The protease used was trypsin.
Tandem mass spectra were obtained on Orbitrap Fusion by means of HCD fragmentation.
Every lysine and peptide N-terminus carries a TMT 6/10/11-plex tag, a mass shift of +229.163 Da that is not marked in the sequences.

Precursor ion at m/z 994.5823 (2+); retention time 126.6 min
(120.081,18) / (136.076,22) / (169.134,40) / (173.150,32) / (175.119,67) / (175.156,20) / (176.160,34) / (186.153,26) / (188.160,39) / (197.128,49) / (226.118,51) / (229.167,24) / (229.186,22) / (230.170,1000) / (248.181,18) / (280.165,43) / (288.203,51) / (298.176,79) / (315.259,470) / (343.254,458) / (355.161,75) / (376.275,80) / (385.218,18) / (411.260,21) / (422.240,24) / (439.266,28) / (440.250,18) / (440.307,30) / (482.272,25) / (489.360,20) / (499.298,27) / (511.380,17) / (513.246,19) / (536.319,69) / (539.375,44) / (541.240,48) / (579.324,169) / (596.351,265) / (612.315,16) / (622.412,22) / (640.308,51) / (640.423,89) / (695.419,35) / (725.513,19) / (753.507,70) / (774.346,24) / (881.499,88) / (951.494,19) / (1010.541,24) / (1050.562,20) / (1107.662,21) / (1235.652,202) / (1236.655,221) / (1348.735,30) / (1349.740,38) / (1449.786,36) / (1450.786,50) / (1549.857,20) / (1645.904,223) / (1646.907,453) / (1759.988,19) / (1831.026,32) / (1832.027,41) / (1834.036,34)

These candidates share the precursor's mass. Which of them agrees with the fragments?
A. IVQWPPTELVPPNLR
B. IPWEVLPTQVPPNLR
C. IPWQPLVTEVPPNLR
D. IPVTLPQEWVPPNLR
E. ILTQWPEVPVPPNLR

D, sequence IPVTLPQEWVPPNLR. The matched b and y ions number 7 for A, 8 for B, 8 for C, 17 for D and 7 for E.

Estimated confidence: high, 99%
Fragment annotation: 169.134 [int PV-CO], 175.119 [y1], 197.128 [int PV], 226.118 [int PQ], 230.170 [tag ion], 280.165 [int PVT-H2O], 288.203 [y2], 298.176 [int PVT], 315.259 [a1], 343.254 [b1], 355.161 [int PQE], 385.218 [y3-NH3], 411.260 [int PVTL], 422.240 [int PPNL], 440.250 [int TLPQ], 440.307 [b2], 482.272 [y4-NH3], 499.298 [y4], 511.380 [a3], 539.375 [b3], 541.240 [int PQEW], 579.324 [y5-NH3], 596.351 [y5], 622.412 [b4-H2O], 640.308 [int PQEWV], 640.423 [b4], 695.419 [y6], 725.513 [a5], 753.507 [b5], 881.499 [y7], 1010.541 [y8], 1107.662 [b8], 1235.652 [y10], 1236.655 [y10 isotope], 1348.735 [y11], 1349.740 [y11 isotope], 1449.786 [y12], 1450.786 [y12 isotope], 1645.904 [y14]